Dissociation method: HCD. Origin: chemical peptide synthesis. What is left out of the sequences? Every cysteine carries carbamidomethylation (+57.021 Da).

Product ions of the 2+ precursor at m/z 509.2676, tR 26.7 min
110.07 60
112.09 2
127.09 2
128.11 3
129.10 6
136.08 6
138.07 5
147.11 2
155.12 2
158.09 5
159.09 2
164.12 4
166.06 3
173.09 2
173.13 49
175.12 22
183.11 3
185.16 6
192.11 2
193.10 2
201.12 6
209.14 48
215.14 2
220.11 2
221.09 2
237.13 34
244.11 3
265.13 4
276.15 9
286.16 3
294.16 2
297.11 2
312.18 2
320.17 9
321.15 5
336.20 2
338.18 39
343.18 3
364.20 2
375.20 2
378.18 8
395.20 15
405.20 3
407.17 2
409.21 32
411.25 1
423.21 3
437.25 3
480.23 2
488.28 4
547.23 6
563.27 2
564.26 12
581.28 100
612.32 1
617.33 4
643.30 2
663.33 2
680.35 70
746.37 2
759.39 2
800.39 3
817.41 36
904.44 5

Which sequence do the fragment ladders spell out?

Given a precursor m/z of 509.2676 and a charge of 2+, the neutral mass equals 1016.521 Da.

y series, C-terminal end first, starting from the mass of water plus a proton (19.018):
y1 175.12: +156.10 = R
y3 395.20: +220.08 = a gap that fits G + Y (order open)
y4 581.28: +186.08 = W
y6 817.41: +236.13 = a gap that fits H + V (order open)
Remainder from the last y ion to MH+: 200.12 = a gap that fits L/I + S, or T + V (order open)

The b ions, taken from the N-terminus, build up from a proton (1.007):
b2 201.12: +200.11 = a gap that fits L/I + S, or T + V (order open)
b3 338.18: +137.06 = H
b4 437.25: +99.07 = V
b6 680.35: +243.10 = a gap that fits D + Q, or E + N, or G + W (order open)
Gap from the last b ion to MH+ - H2O: 319.17 = a gap that fits R + Y (order open)

Given the precursor mass, the b ion at 680.35 and the y ion at 395.20 break bonds that are 57.01 apart: G
Given the precursor mass, the b ion at 680.35 and the y ion at 175.12 break bonds that are 163.07 apart: Y

That gives [200.11]HVWGYR; these steps do not settle the rest.

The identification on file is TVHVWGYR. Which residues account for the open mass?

- TV: calculated 200.116, observed 200.11
Total: 1016.519 Da calculated, 1016.521 Da from the precursor.

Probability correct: 99%
Labelled peaks:
110.07 → Imm-H
112.09 → Imm-R-NH3
136.08 → Imm-Y
158.09 → y1-NH3
159.09 → Imm-W
173.13 → a2
175.12 → y1
183.11 → b2-H2O
193.10 → int(GY-CO)
201.12 → b2
209.14 → int(VH-CO)
221.09 → int(GY)
237.13 → int(VH)
244.11 → int(WG)
286.16 → int(VW)
320.17 → b3-H2O
321.15 → y2-NH3
336.20 → int(VHV)
338.18 → b3
343.18 → int(VWG)
378.18 → y3-NH3
395.20 → y3
407.17 → int(WGY)
409.21 → y6++
423.21 → int(HVW)
437.25 → b4
480.23 → int(HVWG)
563.27 → y4-H2O
564.26 → y4-NH3
581.28 → y4
663.33 → y5-NH3
680.35 → b6
800.39 → y6-NH3
817.41 → y6